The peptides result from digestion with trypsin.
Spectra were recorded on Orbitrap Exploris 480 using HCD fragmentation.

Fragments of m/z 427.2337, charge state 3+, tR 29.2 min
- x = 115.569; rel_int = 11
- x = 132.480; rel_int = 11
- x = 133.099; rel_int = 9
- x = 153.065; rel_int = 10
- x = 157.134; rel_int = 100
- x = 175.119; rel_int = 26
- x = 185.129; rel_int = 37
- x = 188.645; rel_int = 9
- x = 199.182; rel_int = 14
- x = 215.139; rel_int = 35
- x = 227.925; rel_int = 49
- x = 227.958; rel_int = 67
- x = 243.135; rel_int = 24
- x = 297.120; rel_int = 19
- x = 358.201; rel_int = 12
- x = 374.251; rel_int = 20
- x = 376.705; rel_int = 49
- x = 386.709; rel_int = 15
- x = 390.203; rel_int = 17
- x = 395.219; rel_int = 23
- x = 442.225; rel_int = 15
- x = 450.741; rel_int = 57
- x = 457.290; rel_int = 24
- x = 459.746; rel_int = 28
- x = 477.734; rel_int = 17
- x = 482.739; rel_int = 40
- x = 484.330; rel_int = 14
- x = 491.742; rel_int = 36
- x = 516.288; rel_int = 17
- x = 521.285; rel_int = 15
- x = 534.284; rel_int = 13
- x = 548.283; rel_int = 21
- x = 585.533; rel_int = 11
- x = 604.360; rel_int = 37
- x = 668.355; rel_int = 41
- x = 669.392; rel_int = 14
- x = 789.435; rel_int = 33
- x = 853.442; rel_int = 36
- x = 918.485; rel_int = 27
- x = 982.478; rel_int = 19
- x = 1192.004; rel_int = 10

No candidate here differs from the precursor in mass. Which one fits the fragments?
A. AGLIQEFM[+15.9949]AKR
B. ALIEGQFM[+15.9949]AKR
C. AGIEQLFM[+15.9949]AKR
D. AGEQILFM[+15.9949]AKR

B; ALIEGQFM[+15.9949]AKR.

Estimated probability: 99%
Peak assignments: 157.13 a2 | 668.36 y5 | 482.74 y8-H2O++ | 185.13 b2 | 604.36 y5-CH4SO | 853.44 y7 | 491.74 y8++ | 789.44 y7-CH4SO | 459.75 y8-CH4SO++ | 918.49 y8-CH4SO | 175.12 y1 | 457.29 y4-CH4SO | 548.28 y9++ | 374.25 y3 | 982.48 y8 | 516.29 y9-CH4SO++ | 521.29 y4